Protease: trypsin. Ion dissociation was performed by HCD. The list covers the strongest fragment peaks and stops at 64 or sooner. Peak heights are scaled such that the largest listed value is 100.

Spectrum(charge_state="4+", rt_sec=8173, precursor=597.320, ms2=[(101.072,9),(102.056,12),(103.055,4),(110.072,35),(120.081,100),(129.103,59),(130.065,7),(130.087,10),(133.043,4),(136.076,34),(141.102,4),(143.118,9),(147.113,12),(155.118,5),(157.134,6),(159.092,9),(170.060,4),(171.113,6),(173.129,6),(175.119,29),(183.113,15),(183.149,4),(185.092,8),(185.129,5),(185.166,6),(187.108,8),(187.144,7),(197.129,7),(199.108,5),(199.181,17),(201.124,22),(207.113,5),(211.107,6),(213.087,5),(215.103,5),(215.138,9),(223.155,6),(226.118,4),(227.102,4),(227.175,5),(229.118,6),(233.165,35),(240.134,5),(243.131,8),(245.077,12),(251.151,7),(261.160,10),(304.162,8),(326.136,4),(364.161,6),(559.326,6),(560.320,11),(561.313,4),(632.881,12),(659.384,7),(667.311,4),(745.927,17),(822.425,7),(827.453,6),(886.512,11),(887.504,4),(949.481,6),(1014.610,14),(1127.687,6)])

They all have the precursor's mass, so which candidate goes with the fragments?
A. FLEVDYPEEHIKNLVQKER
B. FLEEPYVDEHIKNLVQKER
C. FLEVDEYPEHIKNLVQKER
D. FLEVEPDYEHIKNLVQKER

FLEVDEYPEHIKNLVQKER, listed as C. Matched b and y fragment ions: 10 for A, 9 for B, 12 for C and 10 for D.

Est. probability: 0.90
Interpreted peaks: 101.072: Q immonium, 102.056: E immonium, 110.072: H immonium, 120.081: F immonium, 136.076: Y immonium, 175.119: y1, 187.108: internal VD-28, 199.108: internal PE-28, 201.124: internal EV-28, 211.107: internal EV-18, 215.103: internal VD, 223.155: internal HI-28, 227.102: internal PE, 229.118: internal EV, 233.165: a2, 245.077: internal DE, 251.151: internal HI, 261.160: b2, 304.162: y2, 364.161: internal PEH, 560.320: y4, 632.881: y10^2, 659.384: y5, 745.927: y12^2, 827.453: y13^2, 886.512: y7, 949.481: y15^2, 1014.610: y8, 1127.687: y9